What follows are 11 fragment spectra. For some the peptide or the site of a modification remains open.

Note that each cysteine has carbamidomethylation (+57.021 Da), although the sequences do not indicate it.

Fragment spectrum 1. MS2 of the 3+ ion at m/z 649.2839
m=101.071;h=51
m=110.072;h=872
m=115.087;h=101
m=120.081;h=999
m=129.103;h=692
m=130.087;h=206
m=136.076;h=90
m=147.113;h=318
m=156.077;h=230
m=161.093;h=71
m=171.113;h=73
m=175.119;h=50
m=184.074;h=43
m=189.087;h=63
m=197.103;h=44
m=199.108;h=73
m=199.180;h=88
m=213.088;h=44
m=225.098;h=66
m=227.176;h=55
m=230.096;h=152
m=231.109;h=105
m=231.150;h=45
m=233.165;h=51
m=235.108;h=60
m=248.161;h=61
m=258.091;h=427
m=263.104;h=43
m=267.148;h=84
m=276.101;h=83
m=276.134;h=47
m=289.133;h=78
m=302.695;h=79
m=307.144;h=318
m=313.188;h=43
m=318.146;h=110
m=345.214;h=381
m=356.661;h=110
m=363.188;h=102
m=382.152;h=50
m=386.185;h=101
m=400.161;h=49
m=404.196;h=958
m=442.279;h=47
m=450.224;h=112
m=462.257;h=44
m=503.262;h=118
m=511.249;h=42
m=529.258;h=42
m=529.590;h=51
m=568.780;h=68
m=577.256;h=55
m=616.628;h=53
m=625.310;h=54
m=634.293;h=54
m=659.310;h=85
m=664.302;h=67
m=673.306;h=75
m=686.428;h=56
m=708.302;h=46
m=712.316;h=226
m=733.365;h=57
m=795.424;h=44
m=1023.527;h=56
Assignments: no ion series assigned
Peptide call: unidentified

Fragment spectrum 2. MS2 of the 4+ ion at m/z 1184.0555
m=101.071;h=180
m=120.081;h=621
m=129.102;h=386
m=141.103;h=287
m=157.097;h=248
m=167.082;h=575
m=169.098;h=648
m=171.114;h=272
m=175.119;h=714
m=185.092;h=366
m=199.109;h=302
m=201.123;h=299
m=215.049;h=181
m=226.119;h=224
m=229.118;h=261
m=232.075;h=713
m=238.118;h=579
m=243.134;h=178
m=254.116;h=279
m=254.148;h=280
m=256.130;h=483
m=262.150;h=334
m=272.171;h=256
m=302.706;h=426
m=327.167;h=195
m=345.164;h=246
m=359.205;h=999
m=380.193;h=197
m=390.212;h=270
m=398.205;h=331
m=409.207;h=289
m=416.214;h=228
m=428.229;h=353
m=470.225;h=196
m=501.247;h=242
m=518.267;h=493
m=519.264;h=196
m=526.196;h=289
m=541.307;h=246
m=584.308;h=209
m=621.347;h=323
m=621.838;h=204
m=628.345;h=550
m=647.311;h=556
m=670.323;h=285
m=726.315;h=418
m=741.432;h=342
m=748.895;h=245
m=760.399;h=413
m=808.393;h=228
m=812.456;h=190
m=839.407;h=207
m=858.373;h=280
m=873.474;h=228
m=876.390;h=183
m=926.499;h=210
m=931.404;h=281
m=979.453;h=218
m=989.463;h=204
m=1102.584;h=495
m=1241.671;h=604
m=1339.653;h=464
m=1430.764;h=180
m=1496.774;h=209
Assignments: no ion series assigned
Peptide call: unassigned

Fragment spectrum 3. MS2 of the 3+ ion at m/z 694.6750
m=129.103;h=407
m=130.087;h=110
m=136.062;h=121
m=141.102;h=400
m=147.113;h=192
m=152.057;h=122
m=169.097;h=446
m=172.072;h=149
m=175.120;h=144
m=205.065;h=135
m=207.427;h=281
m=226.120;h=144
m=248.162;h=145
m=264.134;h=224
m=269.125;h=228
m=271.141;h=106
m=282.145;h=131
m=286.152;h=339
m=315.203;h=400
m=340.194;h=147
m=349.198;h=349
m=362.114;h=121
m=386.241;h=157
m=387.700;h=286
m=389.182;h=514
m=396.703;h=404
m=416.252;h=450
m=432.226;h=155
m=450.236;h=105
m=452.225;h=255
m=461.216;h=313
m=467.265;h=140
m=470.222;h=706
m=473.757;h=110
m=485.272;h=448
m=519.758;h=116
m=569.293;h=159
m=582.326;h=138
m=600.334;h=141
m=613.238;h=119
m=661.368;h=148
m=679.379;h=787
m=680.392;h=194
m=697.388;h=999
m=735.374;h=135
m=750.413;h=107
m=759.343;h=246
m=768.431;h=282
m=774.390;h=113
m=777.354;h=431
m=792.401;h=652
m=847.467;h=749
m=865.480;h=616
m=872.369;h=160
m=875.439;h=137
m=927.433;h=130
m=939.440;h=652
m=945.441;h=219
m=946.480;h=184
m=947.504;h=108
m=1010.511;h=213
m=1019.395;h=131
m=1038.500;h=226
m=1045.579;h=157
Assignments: y1 +K = 147.113, y2 +T = 248.162, y4 +PA = 416.252, y7 +PPS[Phospho] = 777.354, y7^2+ = 389.182, y9 +PA = 945.441, b2 +ER = 286.152, b7 = 735.374, b8 +G = 792.401, b8^2+ = 396.703, b9 +M[Oxidation] = 939.440, b10 +V = 1038.500, b10^2+ = 519.758, b11^2+ +V = 569.293, y1-H2O = 129.103, y1-NH3 = 130.087, y5-H3PO4 = 485.272, y6-H3PO4 = 582.326, y7-H3PO4 = 679.379, y7-H2O = 759.343, y7-H3PO4^2+ = 340.194, y9-H3PO4 = 847.467, y9-H2O = 927.433, b2-NH3 = 269.125, b4-H2O = 452.225, b8-H2O = 774.390, b8-H2O^2+ = 387.700, b9-CH4SO = 875.439, b9-H2O^2+ = 461.216, a10 = 1010.511, internal PA-CO = 141.102, internal PA = 169.097, internal GM[Oxidation] = 205.065, internal PAG = 226.120, internal PSP-H2O = 264.134, internal PSP = 282.145, internal PPS[Phospho] = 362.114, internal PSPPA = 450.236, y7-H3PO4 iso1 = 680.392
Peptide call: ERPSPPAGM[Oxidation]VVPAPPS[Phospho]PATK, secure, 99%
Precursor mass error: +0.7 ppm

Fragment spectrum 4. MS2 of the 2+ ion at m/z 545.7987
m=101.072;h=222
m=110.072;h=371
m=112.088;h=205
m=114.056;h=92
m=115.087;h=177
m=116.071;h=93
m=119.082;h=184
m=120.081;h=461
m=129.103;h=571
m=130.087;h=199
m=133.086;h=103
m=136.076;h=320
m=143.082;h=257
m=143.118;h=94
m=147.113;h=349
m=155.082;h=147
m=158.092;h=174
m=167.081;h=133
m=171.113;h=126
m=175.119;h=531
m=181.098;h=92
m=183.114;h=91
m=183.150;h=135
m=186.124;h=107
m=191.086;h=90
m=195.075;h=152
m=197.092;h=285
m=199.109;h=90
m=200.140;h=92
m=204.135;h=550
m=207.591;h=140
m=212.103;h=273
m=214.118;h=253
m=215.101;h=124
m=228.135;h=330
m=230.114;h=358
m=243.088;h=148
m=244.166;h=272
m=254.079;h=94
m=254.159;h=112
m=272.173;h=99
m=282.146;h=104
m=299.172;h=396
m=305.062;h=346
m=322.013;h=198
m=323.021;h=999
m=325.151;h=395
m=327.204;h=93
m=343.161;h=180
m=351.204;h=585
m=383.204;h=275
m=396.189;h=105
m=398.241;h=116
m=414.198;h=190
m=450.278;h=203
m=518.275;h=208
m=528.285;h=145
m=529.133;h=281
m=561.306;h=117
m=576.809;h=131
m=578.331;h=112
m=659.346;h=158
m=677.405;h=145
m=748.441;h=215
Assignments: no ion series assigned
Peptide call: not identified

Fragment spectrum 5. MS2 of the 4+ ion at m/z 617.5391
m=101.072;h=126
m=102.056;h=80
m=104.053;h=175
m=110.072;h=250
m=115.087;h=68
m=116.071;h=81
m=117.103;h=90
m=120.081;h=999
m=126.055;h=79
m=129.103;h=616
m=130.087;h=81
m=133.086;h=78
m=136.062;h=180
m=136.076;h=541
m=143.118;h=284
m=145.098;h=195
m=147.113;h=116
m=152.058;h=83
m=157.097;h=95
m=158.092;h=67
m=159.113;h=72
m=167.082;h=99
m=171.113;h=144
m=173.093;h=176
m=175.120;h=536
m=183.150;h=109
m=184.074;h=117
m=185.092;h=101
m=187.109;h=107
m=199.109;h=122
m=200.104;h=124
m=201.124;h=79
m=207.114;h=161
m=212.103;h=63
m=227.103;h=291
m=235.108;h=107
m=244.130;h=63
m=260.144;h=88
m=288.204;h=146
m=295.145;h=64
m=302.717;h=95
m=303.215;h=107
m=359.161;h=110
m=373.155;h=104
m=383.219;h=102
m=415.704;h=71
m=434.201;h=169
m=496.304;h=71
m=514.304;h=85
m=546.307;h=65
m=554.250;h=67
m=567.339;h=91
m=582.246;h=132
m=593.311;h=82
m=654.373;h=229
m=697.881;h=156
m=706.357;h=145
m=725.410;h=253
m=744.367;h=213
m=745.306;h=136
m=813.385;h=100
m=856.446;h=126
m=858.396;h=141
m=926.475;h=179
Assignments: no ion series assigned
Peptide call: unassigned

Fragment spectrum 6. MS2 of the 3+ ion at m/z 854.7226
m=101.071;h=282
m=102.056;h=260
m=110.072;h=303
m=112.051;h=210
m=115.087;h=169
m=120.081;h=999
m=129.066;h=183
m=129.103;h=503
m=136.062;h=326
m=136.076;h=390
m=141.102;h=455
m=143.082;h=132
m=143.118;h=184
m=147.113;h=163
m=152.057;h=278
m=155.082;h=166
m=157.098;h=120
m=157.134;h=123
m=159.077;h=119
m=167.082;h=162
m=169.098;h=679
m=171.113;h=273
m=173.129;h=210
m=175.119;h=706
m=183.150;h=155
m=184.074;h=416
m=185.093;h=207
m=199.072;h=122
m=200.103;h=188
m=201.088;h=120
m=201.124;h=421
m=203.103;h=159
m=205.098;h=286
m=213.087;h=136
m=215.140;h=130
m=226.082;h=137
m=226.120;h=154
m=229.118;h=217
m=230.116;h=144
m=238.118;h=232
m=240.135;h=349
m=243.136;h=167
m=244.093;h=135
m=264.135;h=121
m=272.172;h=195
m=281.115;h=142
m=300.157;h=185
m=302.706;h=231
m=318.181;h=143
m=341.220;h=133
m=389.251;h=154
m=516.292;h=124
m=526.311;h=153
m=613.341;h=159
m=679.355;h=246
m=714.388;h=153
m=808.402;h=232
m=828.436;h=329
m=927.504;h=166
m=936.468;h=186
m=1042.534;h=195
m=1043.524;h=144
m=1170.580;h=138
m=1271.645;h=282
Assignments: y1 +R = 175.119, y3 +TL = 389.251, y4 +H = 526.311, y5 +S = 613.341, y6 +T = 714.388, y7 +N = 828.436, y8 +V = 927.504, y9 +D = 1042.534, y10 +Q = 1170.580, y11 +T = 1271.645, b2 +FG = 205.098, b3 +L = 318.181, internal GLE = 300.157, Imm-Q = 101.071, Imm-E = 102.056, Imm-H = 110.072, Imm-F = 120.081, y9 iso1 = 1043.524
Peptide call: FGLESSSLGM[Oxidation]S[Phospho]VTQDVNTSHTLR, outside chance, 35%; else FGLESSS[Phospho]LGM[Oxidation]SVTQDVNTSHTLR, outside chance, 25%; else FGLES[Phospho]SSLGM[Oxidation]SVTQDVNTSHTLR, outside chance, 20%; else FGLESS[Phospho]SLGM[Oxidation]SVTQDVNTSHTLR, outside chance, 20%

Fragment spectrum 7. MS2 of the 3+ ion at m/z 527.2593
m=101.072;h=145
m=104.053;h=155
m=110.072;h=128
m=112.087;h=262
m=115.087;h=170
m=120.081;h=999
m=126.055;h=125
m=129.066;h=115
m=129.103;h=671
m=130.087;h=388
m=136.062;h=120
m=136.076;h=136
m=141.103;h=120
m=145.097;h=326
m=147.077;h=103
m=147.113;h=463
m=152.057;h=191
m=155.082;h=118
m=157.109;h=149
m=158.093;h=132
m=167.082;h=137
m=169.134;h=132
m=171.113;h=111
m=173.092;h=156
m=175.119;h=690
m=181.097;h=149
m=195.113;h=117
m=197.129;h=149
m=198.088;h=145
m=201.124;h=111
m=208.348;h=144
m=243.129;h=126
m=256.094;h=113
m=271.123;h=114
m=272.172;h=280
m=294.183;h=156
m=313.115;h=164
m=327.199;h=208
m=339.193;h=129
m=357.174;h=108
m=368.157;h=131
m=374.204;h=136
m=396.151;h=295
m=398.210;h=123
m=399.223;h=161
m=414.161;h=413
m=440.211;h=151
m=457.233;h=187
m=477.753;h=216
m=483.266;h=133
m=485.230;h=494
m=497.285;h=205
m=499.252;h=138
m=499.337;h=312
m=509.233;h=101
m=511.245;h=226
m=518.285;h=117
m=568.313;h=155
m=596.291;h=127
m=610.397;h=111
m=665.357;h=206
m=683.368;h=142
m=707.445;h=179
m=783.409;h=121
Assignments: no ion series assigned
Peptide call: unassigned

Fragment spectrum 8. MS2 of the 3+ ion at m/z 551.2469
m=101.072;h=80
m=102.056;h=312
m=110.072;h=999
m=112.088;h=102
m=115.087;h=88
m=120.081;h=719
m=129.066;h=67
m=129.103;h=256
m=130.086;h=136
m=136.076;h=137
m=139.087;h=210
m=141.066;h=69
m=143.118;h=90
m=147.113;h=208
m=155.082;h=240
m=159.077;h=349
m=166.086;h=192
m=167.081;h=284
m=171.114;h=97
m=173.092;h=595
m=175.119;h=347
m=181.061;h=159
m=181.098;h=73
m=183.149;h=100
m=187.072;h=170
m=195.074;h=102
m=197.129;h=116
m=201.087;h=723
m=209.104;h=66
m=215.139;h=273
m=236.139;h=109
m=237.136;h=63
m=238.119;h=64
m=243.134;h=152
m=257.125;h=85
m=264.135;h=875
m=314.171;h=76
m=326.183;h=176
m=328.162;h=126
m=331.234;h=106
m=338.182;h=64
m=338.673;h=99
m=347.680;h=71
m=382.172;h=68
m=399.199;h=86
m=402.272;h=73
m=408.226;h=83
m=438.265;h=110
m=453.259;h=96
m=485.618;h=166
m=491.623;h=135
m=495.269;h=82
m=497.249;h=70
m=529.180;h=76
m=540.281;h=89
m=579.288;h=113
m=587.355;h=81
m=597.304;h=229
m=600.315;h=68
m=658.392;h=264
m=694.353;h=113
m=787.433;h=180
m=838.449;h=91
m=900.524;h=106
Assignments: no ion series assigned
Peptide call: unidentified

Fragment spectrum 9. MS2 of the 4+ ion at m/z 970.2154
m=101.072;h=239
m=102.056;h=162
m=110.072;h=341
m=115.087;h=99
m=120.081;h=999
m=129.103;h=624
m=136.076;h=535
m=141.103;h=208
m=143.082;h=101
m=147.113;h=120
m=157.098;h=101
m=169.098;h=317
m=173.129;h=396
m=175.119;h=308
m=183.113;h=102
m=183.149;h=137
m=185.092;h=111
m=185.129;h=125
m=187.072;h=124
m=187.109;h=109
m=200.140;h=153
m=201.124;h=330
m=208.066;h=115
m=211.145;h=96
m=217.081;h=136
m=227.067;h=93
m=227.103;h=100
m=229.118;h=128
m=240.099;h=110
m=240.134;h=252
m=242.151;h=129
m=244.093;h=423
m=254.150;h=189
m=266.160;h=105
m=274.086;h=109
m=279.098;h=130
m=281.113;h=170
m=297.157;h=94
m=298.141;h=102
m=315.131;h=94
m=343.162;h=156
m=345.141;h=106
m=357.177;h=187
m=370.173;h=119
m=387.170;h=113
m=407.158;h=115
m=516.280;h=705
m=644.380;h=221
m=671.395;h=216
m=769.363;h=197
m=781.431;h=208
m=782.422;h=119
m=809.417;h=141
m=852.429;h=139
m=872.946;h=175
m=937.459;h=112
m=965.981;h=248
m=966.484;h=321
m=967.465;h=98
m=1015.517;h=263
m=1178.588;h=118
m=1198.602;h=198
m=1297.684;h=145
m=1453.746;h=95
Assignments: no ion series assigned
Peptide call: no reliable match

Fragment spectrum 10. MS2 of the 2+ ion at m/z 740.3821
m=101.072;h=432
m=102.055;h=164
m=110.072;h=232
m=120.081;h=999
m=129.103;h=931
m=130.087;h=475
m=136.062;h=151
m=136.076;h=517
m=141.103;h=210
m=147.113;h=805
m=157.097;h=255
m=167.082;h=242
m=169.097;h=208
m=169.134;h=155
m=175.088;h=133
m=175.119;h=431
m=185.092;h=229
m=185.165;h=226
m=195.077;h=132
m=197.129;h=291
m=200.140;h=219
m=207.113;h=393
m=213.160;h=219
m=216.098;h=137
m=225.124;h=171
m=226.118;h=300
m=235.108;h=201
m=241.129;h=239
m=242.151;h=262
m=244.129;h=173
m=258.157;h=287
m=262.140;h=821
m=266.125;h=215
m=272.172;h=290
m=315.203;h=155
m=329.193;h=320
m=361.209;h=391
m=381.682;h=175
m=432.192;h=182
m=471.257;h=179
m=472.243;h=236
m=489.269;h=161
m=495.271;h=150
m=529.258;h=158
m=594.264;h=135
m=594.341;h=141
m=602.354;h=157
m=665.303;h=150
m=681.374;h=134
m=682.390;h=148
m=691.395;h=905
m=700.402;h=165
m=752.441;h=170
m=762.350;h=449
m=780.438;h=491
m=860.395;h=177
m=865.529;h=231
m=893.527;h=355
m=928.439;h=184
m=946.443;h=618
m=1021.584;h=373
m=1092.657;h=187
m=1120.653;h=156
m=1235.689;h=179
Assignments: no ion series assigned
Peptide call: no reliable match

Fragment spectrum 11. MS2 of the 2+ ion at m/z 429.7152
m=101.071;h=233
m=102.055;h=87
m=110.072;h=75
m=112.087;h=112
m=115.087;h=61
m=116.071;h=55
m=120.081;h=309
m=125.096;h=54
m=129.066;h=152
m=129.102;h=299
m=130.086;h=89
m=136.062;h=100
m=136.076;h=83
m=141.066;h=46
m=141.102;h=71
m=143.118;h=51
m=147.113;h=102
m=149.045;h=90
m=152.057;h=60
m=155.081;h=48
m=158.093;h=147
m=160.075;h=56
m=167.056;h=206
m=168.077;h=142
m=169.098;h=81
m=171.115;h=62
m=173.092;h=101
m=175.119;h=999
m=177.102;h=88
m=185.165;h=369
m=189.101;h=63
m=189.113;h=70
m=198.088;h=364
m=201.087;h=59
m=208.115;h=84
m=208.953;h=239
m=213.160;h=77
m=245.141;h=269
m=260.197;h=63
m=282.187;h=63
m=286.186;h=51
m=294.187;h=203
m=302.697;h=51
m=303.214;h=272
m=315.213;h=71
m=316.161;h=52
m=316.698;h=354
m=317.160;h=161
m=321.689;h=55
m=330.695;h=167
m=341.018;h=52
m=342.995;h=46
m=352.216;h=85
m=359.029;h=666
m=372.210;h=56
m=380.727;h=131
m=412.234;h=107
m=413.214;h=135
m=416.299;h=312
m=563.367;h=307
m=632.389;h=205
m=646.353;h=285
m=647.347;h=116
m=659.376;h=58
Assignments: no ion series assigned
Peptide call: no peptide assigned

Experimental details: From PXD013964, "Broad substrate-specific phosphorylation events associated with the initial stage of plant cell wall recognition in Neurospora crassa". Derived from Neurospora crassa. Spectrometer: Q Exactive.